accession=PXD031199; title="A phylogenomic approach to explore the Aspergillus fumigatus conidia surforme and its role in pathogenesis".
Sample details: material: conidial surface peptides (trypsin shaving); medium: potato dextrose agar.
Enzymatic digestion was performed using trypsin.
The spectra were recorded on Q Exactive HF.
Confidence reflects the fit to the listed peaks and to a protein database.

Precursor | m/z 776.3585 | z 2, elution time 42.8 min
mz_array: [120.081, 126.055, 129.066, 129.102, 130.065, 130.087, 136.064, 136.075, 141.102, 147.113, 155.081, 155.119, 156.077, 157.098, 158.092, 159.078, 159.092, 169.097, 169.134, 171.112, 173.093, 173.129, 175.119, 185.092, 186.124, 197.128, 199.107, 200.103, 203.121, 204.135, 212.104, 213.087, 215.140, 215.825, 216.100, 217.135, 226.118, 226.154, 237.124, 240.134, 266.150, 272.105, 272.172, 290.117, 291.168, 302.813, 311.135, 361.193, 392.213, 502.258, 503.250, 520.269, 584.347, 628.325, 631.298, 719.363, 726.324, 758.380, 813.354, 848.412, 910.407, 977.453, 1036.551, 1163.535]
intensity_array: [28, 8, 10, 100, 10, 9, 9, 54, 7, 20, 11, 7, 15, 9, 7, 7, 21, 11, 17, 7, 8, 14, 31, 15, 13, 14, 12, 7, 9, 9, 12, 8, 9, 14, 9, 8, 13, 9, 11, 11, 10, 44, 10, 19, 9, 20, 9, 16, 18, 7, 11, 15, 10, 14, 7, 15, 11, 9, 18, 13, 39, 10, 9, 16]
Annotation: 147.113 [y1 +K], 204.135 [y2 +G], 291.168 [y3 +S], 392.213 [y4 +T], 520.269 [y5 +Q], 719.363 [y7 +AQ], 848.412 [y8 +E], 977.453 [y9 +E], 1163.535 [y10 +W], 159.078 [b2 +AS], 290.117 [b3 +M], 129.102 [y1-H2O], 130.087 [y1-NH3], 186.124 [y2-H2O], 502.258 [y5-H2O], 503.250 [y5-NH3], 631.298 [y6-NH3], 272.105 [b3-H2O], 159.092 [W immonium]
What it could be:
#1 ASMVWEEAQQTSGK: 0.99
Modifications: none
Elemental formula: C65H102N18O24S
Monoisotopic mass: 1550.7035 Da
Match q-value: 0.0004
Measured neutral mass: 1550.702 Da
Stretches of unproven order: A1-S2, A8-Q9